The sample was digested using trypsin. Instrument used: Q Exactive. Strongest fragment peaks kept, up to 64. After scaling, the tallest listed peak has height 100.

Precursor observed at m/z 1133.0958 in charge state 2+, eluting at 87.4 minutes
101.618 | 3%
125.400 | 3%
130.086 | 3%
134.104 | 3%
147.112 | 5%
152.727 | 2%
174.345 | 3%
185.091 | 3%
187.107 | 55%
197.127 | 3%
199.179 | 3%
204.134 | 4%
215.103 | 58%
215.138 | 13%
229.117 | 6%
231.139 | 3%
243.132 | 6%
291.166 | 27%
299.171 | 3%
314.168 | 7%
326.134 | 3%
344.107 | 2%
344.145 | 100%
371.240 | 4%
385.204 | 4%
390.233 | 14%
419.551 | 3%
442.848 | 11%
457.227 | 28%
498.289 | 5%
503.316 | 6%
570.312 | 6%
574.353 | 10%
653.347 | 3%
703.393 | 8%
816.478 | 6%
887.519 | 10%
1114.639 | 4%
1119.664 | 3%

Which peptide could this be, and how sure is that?
DVEILTTTDYNIALEALVSGK
Confidence: 99%

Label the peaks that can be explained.
147.11 y1
204.13 y2
291.17 y3
390.23 y4
503.32 y5
574.35 y6
703.39 y7
816.48 y8
887.52 y9
1114.64 y11
215.10 b2
344.15 b3
457.23 b4
570.31 b5
130.09 y1-NH3
326.13 b3-H2O
653.35 b6-H2O
187.11 a2
197.13 internal-LT-H2O
215.14 internal-LT
229.12 internal-VE
243.13 internal-EI
299.17 internal-NIA
314.17 internal-ALE
385.20 internal-ALEA

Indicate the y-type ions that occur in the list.
y1, y2, y3, y4, y5, y6, y7, y8, y9 and y11.

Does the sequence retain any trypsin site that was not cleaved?
No missed sites.